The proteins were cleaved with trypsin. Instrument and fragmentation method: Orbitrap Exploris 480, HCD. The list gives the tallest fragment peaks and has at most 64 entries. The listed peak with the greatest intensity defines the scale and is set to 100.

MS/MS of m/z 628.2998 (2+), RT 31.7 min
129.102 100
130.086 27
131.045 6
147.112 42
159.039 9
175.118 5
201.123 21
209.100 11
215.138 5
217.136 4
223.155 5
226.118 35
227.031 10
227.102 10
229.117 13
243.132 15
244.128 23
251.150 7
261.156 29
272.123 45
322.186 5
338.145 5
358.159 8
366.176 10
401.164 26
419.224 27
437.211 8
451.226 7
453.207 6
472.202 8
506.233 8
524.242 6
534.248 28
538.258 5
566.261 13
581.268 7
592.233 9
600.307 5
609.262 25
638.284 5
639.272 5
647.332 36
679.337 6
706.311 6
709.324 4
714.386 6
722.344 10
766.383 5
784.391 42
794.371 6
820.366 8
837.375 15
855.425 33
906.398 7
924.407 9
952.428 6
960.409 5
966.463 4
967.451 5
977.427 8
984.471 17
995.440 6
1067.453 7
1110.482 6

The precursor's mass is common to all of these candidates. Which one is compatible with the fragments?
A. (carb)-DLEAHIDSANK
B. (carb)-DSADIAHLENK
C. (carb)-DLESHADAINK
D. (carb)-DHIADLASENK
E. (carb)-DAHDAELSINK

Answer: A

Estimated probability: 85%
Fragment matches:
* 129.102 = y1-H2O
* 130.086 = y1-NH3
* 131.045 = a1
* 147.112 = y1
* 159.039 = b1
* 201.123 = ID-CO internal
* 209.100 = AH internal
* 215.138 = LE-CO internal
* 223.155 = HI-CO internal
* 229.117 = ID internal
* 243.132 = LE internal
* 244.128 = a2
* 251.150 = HI internal
* 261.156 = y2
* 272.123 = b2
* 322.186 = AHI internal
* 338.145 = EAH internal
* 366.176 = HID internal
* 401.164 = b3
* 419.224 = y4
* 437.211 = AHID internal
* 451.226 = LEAH internal
* 453.207 = HIDS internal
* 472.202 = b4
* 534.248 = y5
* 581.268 = a5
* 609.262 = b5
* 647.332 = y6
* 722.344 = b6
* 766.383 = y7-H2O
* 784.391 = y7
* 837.375 = b7
* 855.425 = y8
* 906.398 = b8-H2O
* 924.407 = b8
* 966.463 = y9-H2O
* 967.451 = y9-NH3
* 977.427 = b9-H2O
* 984.471 = y9
* 995.440 = b9